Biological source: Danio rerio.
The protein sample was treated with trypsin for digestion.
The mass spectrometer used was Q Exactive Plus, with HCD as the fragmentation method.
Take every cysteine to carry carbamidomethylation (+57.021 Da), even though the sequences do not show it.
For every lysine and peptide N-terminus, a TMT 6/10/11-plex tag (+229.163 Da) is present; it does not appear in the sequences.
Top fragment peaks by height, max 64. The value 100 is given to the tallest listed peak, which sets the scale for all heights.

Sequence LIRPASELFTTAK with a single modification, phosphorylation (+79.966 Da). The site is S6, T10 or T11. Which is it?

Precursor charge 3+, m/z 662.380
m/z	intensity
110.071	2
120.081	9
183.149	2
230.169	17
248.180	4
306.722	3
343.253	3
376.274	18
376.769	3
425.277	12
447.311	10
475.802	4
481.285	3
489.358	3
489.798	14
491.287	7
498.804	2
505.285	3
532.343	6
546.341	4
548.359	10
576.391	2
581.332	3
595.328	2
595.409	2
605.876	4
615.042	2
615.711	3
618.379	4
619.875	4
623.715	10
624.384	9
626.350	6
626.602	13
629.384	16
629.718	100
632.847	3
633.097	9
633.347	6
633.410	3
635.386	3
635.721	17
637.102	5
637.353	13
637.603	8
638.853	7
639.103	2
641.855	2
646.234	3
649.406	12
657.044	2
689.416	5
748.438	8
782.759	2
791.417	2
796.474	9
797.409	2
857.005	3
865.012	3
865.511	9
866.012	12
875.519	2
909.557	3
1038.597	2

Checked against y4 at 649.406, y5 at 796.474 and y6 at 909.557: S6 fits, no fit for T10. The site that agrees with y3 at 548.359, y4 at 649.406 and y5 at 796.474 is S6 and not T11. S6 carries the modification: LIRPAS(+79.97)ELFTTAK.

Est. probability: 0.99
Assigned peaks: {"120.081": "F immonium", "230.169": "whole tag", "306.722": "b3^2+", "343.253": "b1", "376.274": "y1", "425.277": "b6-H3PO4^2+", "447.311": "y2", "489.798": "b7-H3PO4^2+", "546.341": "b8-H3PO4^2+", "548.359": "y3", "595.328": "b8^2+", "595.409": "b3-NH3", "619.875": "b9-H3PO4^2+", "629.718": "parent-H3PO4^3+", "649.406": "y4", "796.474": "y5", "909.557": "y6", "1038.597": "y7"}